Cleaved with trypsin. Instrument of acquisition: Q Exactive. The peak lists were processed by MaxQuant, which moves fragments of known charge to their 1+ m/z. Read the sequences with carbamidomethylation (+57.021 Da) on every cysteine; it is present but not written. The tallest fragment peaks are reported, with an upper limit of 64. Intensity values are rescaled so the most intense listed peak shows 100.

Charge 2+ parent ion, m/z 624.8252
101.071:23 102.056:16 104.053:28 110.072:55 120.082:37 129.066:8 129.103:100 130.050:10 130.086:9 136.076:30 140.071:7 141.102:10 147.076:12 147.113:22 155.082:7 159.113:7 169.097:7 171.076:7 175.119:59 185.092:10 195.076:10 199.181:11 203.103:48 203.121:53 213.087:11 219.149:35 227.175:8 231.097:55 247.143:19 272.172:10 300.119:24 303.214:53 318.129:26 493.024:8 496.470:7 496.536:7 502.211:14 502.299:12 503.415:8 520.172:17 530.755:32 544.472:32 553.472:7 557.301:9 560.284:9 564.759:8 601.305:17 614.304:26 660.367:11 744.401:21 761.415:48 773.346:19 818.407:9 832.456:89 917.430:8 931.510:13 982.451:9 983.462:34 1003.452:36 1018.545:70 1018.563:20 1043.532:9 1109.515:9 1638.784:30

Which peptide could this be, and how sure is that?
1. TESVATIEDKR [very high]

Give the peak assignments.
  175.119 y_1
  303.214 y_2
  660.367 y_5
  761.415 y_6
  832.456 y_7
  1018.545 y_9
  231.097 b_2
  318.129 b_3
  213.087 b_2-H2O
  300.119 b_3-H2O
  203.103 a_2
  102.056 immonium E